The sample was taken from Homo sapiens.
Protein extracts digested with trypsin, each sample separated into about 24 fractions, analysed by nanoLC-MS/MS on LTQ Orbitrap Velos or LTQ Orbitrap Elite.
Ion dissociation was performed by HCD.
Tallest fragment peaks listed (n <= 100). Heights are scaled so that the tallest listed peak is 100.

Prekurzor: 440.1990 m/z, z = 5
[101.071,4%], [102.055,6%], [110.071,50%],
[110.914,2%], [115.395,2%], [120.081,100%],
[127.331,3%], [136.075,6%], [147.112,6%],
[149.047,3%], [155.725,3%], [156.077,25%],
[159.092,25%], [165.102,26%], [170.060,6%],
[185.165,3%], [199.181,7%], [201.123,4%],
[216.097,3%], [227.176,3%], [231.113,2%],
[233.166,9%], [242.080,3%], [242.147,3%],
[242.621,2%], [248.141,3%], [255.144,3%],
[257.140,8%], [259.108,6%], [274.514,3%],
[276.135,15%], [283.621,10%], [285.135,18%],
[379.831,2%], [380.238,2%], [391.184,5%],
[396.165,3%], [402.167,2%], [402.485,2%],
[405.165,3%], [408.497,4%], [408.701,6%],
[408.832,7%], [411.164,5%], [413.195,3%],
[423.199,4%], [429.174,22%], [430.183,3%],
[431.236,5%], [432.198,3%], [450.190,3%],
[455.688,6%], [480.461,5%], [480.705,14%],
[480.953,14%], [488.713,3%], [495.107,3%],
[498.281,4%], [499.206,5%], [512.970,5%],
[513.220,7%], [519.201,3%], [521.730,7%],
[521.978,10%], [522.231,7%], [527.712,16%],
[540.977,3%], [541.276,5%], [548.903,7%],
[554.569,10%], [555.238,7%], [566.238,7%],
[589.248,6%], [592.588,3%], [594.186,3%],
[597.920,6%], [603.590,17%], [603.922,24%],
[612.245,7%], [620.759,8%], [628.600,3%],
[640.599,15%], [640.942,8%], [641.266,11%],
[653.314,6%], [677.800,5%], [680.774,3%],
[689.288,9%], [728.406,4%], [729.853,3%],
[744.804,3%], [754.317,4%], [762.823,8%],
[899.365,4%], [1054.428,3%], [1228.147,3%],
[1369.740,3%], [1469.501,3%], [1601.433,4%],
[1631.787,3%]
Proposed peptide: LFQFHFHWGSTNEHGSEH
ID confidence: 0.99
Modifications: none | Molecular formula: C101H129N29O28 | Error: +1.1 ppm | Share of listed intensity explained: 56% | Protein match: Carbonic anhydrase 1 (CA1, P00915) | Species: Homo sapiens | Neutral mass: 2195.959 Da
Assignments: Q immonium = 101.071, E immonium = 102.055, H immonium = 110.071, F immonium = 120.081, y1 = 156.077, W immonium = 159.092, TN internal = 216.097, a2 = 233.166, FQ-CO internal = 248.141, FH-CO internal = 257.140, FQ internal = 276.135, y5++ = 283.621, FH internal = 285.135, y7-H2O++ = 396.165, y7++ = 405.165, y4-H2O = 411.164, QFH internal = 413.195, y4 = 429.174, y8++ = 455.688, y9++ = 499.206, y10-NH3++ = 519.201, y10++ = 527.712, y14+++ = 554.569, y5 = 566.238, y15+++ = 603.590, y15+++ isotope = 603.922, y11-NH3++ = 612.245, y11++ = 620.759, y12-NH3++ = 680.774, y12++ = 689.288, y13-NH3++ = 754.317, y13++ = 762.823, y10 = 1054.428